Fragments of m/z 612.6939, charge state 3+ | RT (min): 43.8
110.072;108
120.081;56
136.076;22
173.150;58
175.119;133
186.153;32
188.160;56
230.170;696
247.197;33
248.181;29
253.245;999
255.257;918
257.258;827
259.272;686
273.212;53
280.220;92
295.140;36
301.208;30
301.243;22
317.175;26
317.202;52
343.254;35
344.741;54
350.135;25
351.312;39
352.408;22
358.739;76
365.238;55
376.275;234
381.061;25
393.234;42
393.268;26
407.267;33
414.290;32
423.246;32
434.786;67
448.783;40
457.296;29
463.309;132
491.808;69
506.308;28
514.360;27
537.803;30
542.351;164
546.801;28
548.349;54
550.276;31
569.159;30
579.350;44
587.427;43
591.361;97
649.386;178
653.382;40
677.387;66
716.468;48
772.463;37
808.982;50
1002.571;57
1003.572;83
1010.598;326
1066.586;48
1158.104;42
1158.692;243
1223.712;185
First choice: (tmt)-K(tmt)EPM(ox)NIWSK(tmt)
Estimated confidence: 90%
Competing matches: -
PTMs: a TMT 6/10/11-plex tag on the N-terminus, a TMT 6/10/11-plex tag on K1, oxidation on M4 and a TMT 6/10/11-plex tag on K9
Formula: C75[13C]12H141N16[15N]3O21S
Theoretical neutral mass: 1835.0584 Da
Precursor mass error: +0.8 ppm
Source protein: Beta-galactosidase (KIW84_071897, A0A9D4VLY0)
Taxon: Pisum sativum
Peaks accounted for: 376.28 y1 | 463.31 y2 | 649.39 y3 | 587.43 b1 | 716.47 b2 | 358.74 b2^2+ | 407.27 b3^2+ | 537.80 b5^2+ | 1010.60 b5-64 | 591.36 precursor-64^3+ | 230.17 whole tag

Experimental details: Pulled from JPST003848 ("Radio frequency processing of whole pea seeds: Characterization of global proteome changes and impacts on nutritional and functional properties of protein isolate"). This one is from Lathyrus oleraceus subsp. oleraceus. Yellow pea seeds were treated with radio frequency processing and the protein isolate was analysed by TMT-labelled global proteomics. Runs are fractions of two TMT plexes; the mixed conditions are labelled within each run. Experimental condition: material: seed protein isolate. Digestion of the proteins employed trypsin. Which instrument? Q Exactive.